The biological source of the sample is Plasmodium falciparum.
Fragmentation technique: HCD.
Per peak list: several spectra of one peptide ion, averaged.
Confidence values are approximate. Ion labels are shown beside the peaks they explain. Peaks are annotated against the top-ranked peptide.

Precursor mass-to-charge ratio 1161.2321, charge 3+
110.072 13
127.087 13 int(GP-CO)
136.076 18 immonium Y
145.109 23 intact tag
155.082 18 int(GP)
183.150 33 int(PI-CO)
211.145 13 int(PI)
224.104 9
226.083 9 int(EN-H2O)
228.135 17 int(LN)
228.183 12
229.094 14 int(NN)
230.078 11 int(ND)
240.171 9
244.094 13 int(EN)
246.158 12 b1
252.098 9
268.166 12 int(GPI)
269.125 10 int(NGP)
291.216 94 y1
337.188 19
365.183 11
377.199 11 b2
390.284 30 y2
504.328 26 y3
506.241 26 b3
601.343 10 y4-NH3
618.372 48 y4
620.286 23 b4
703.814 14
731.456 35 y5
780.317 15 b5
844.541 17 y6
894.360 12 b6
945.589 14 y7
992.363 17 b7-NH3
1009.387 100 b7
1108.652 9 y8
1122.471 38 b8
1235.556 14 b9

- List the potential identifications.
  {"(itraq4)-TMENC(cam)NDILNGPIINEGDNDYTLLNNVK(itraq4)": "99%"}

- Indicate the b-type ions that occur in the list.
  b1, b2, b3, b4, b5, b6, b7, b8 and b9.

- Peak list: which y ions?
  y1, y2, y3, y4, y5, y6, y7 and y8.

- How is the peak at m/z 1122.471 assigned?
  Assignment for m/z 1122.471: b8, i.e. the first 8 residues (TMENCNDI), charge 1+.